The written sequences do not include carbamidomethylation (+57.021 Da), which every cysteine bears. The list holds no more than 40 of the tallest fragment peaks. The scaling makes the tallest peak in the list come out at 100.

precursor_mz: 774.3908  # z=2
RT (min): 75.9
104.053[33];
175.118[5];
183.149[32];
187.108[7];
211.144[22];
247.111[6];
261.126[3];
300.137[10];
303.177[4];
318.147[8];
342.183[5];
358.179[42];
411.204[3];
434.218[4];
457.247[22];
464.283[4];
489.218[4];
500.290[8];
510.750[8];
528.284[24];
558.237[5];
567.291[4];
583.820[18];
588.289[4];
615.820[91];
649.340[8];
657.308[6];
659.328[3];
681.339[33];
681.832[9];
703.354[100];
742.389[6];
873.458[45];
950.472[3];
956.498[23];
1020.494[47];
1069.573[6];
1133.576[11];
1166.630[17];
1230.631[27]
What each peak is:
175.12 y1 +R
303.18 y2 +Q
434.22 y3 +M
703.35 y6 +PTA
873.46 y8 +VA
1020.49 y9 +M(+15.99)
510.75 y9^2+
1133.58 y10 +I
567.29 y10^2+
1230.63 y11 +P
615.82 y11^2+
681.34 y12^2+ +M
187.11 b2 +VS
318.15 b3 +M
528.28 b5 +PI
588.29 y5-H2O
956.50 y9-CH4SO
1069.57 y10-CH4SO
1166.63 y11-CH4SO
583.82 y11-CH4SO^2+
649.34 y12-CH4SO^2+
300.14 b3-H2O
657.31 b6-H2O
500.29 a5
742.39 p-CH4SO^2+
183.15 int PI-CO
211.14 int PI
247.11 int M(+15.99)V
261.13 int IM(+15.99)
342.18 int MPI
358.18 int PIM(+15.99)
457.25 int PIM(+15.99)V
489.22 int MPIM(+15.99)
104.05 Imm-M
Putative peptide: VSMPIM(+15.99)VAPTAMQR (0.99)
Mods: oxidation on M6; Molecular formula: C65H114N18O19S3; Error: +0.0 ppm; Explained intensity: 96%; Bond coverage: 9 of 13; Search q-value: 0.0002; Order not fixed by the main ion series: V1-S2, V7-A8, P9-A11

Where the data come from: Sample species: Marchantia polymorpha. Sample conditions: run type: fraction series; material: thallus with rhizoids; pooled conditions: Tak-1, Tak-2, Mpfer-1, Mpmri-1; extract: strong cation exchange fractionation; fraction: SCX fraction 5. Proteolysis was carried out with trypsin. MS/MS on Q Exactive Plus, fragmentation by HCD.